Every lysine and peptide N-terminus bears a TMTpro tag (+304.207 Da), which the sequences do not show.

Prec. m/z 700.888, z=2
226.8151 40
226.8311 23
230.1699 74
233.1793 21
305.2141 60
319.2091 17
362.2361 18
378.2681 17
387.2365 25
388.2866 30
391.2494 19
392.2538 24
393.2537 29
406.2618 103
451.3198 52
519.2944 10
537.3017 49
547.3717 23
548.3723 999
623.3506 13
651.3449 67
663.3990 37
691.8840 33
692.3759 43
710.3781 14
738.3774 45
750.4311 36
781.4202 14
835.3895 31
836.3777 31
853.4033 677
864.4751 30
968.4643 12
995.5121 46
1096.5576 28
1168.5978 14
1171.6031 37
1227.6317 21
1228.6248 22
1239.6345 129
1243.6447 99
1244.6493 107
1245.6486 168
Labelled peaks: 451.32 y1+ | 548.37 y2+ | 663.40 y3+ | 750.43 y4+ | 864.48 y5+ | 995.51 y6+ | 406.26 b1+ | 537.30 b2+ | 651.34 b3+ | 738.38 b4+ | 853.40 b5+ | 519.29 b2-H2O+ | 835.39 b5-H2O+ | 836.38 b5-NH3+ | 378.27 a1+ | 623.35 a3+ | 710.38 a4+ | 691.88 prec-H2O++ | 692.38 prec-NH3++ | 305.21 tag ion
Candidate sequences:
1) TMNSDPK (prob. 99%)
Theoretical neutral mass: 1399.7626 Da | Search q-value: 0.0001 | Protein: Uncharacterized protein (Bd2932, Q6MJ51) | Species: Bdellovibrio bacteriovorus | Neutral mass: 1399.761 Da | Stretches of unproven order: none

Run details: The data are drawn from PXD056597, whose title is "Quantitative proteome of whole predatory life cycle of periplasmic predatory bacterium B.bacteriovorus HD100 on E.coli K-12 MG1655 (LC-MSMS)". Organism: Bdellovibrio bacteriovorus HD100. Sample conditions: strain: HD100 and K-12 MG1655; material: cell pellet; genotype: wild type; medium: Ca/HEPES buffer. Protein digestion was performed with trypsin. Source instrument: Orbitrap Fusion Lumos.